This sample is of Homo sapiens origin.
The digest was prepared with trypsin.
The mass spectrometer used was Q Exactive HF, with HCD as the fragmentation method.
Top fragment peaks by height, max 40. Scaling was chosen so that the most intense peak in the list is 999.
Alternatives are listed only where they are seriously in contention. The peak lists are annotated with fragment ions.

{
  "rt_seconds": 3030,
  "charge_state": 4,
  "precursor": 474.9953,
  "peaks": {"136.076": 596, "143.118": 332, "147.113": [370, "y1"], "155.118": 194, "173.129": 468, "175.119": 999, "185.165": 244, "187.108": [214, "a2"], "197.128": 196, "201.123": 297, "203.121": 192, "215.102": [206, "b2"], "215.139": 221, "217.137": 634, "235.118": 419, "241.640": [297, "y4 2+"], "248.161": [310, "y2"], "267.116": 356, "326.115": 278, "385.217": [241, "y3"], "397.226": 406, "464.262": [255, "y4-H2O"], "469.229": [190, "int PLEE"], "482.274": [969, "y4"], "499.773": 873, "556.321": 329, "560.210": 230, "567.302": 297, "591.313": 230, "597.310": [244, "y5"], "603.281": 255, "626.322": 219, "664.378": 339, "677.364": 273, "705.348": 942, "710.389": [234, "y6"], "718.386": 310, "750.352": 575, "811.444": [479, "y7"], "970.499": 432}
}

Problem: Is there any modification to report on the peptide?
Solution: No, none to report.

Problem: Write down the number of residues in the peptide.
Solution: It contains 17 residues.

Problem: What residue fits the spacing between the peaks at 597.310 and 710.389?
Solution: Observed 113.079, residue mass 113.084, matched to leucine or isoleucine (L/I).

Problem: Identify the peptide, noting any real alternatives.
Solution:
#1 VDTKPLEESSTLDPHTK | secure

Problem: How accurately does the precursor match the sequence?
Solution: Error +2.3 ppm vs. calculated m/z 474.9942.